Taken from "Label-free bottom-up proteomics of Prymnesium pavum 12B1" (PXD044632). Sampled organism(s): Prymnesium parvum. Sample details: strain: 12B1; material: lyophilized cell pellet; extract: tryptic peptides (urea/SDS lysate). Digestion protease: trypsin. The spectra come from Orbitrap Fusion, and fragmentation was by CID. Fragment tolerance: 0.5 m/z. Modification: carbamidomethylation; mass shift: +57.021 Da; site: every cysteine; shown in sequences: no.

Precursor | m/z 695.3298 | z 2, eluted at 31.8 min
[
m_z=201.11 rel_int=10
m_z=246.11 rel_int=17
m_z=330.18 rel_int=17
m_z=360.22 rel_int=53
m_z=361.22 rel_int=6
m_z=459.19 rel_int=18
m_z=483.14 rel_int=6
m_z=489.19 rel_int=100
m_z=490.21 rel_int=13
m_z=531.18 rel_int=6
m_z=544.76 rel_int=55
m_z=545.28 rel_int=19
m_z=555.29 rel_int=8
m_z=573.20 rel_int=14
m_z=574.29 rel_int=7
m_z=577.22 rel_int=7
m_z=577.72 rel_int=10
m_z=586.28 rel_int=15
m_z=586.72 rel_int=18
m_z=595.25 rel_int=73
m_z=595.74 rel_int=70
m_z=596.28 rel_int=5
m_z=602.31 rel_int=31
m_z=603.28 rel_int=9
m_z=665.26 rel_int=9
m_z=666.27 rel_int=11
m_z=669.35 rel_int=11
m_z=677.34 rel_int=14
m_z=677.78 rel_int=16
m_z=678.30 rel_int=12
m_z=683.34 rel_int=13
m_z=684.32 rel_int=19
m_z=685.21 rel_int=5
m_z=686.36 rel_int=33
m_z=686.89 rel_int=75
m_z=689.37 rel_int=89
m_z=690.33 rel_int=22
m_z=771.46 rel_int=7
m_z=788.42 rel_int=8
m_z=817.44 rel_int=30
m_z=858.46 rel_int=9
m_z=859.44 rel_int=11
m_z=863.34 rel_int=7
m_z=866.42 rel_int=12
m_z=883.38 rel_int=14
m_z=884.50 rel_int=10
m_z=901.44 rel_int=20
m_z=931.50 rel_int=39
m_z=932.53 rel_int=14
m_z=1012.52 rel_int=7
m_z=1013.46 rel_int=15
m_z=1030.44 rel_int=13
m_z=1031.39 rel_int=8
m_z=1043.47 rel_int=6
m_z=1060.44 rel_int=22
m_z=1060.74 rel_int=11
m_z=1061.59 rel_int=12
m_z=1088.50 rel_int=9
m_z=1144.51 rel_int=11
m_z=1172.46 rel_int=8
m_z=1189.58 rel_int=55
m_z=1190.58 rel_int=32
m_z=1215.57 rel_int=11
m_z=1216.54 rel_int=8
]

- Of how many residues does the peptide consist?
  Residue count: 12.

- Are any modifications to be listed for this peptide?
  No, there is none to report.

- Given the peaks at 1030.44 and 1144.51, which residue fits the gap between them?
  Here the gap is 114.07, a match for asparagine (N) with its residue mass of 114.04.

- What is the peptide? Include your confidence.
  TVEENQSLENAR
Confidence: secure, 99%

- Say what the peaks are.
  246.11 (y2) | 360.22 (y3) | 489.19 (y4) | 602.31 (y5) | 689.37 (y6) | 817.44 (y7) | 931.50 (y8) | 1060.44 (y9) | 1189.58 (y10) | 595.25 (y10 2+) | 201.11 (b2) | 330.18 (b3) | 459.19 (b4) | 573.20 (b5) | 788.42 (b7) | 901.44 (b8) | 1030.44 (b9) | 1144.51 (b10) | 1215.57 (b11) | 1043.47 (y9-NH3) | 555.29 (b5-H2O) | 683.34 (b6-H2O) | 684.32 (b6-NH3) | 771.46 (b7-NH3) | 883.38 (b8-H2O) | 1012.52 (b9-H2O) | 1013.46 (b9-NH3) | 545.28 (a5) | 686.36 (p-H2O 2+) | 361.22 (y3 isotope) | 490.21 (y4 isotope) | 574.29 (b5 isotope) | 603.28 (y5 isotope) | 685.21 (b6-NH3 isotope) | 690.33 (y6 isotope) | 884.50 (b8-H2O isotope) | 932.53 (y8 isotope) | 1031.39 (b9 isotope) | 1190.58 (y10 isotope) | 1216.54 (b11 isotope)

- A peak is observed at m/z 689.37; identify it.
  That's y6 at m/z 689.37, in other words the last 6 residues (SLENAR), charge 1+.